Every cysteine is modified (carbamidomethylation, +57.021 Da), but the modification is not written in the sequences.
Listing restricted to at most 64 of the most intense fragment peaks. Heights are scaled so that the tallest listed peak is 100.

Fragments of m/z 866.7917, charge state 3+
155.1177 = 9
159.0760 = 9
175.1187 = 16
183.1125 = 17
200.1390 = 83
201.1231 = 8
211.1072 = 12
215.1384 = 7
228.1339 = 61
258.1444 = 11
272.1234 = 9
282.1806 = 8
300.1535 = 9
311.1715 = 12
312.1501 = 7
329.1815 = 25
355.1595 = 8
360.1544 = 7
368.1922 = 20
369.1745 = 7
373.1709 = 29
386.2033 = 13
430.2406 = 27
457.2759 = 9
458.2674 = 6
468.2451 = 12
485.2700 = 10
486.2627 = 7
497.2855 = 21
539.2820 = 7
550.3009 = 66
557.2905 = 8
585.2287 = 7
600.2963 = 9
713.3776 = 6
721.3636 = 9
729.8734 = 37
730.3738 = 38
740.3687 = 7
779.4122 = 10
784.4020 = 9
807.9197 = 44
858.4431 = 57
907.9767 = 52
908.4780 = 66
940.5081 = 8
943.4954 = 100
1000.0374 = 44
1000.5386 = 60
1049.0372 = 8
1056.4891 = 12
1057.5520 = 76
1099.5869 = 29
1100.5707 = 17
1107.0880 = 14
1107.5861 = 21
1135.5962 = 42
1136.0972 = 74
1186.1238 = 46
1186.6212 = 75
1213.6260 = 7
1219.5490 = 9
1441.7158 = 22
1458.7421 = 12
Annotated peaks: 159.0760: TG internal; 175.1187: y1; 183.1125: VT-H2O internal; 200.1390: a2; 201.1231: VT internal; 211.1072: b2-NH3; 215.1384: LT internal; 228.1339: b2; 258.1444: TGV internal; 272.1234: GVD internal; 300.1535: DIA internal; 311.1715: b3-H2O; 329.1815: b3; 360.1544: PFD internal; 368.1922: b4-H2O; 369.1745: b4-NH3; 373.1709: TGVD internal; 386.2033: b4; 430.2406: y4; 457.2759: a5; 468.2451: b5-NH3; 485.2700: b5; 550.3009: y10++; 600.2963: b6; 713.3776: b7; 721.3636: y13-NH3++; 729.8734: y13++; 730.3738: y13++ iso1; 779.4122: y14++; 784.4020: y7-NH3; 807.9197: y15++; 858.4431: y16++; 907.9767: y17++; 908.4780: y17++ iso1; 943.4954: y18++; 1000.0374: y19++; 1000.5386: y19++ iso1; 1049.0372: y20-NH3++; 1057.5520: y20++; 1099.5869: y10; 1107.0880: y21++; 1107.5861: y21++ iso1; 1135.5962: y22++; 1136.0972: y22++ iso1; 1186.1238: y23++; 1186.6212: y23++ iso1; 1441.7158: y13-NH3; 1458.7421: y13
First choice: NLTGVDIAVTGVPFDQAVTNRPGTR
Chance of being right: 99%
Mods: none
Formula: C112H184N34O37
Bond coverage: 14 of 24
Species: Ruegeria pomeroyi
Precursor neutral mass: 2597.353 Da
Order taken from the database: N1-L2, P13-D15, Q16-R21, P22-T24

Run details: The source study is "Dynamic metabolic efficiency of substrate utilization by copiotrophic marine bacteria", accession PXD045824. Species listed for the study: Alteromonas macleodii and Ruegeria pomeroyi DSS-3. Sample details: strain: DSS-3; material: cells; medium: acetate. For digestion, trypsin was used. Run on Orbitrap Fusion.